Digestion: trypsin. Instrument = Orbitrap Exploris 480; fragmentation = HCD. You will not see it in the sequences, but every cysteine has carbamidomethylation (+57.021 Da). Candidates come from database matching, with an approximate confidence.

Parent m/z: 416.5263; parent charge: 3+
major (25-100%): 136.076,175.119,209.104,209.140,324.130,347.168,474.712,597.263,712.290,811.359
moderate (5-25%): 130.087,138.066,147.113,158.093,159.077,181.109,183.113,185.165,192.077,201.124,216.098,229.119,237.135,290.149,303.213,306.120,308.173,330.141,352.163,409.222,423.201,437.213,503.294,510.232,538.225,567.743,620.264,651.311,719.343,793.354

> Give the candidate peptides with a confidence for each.
LDAHVDSYGDR - secure

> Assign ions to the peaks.
- 712.29: y6
- 136.08: Y immonium
- 811.36: y7
- 324.13: int. DAH
- 175.12: y1
- 597.26: y5
- 347.17: y3
- 474.71: y8^2
- 209.10: int. AH
- 209.14: int. HV-CO
- 510.23: y4
- 237.14: int. HV
- 567.74: y10^2
- 423.20: int. DAHV
- 201.12: a2
- 158.09: y1-NH3
- 330.14: y3-NH3
- 437.21: b4
- 181.11: int. AH-CO
- 409.22: a4
- 651.31: b6
- 308.17: int. AHV
- 229.12: b2
- 352.16: int. HVD
- 290.15: y2
- 793.35: y7-H2O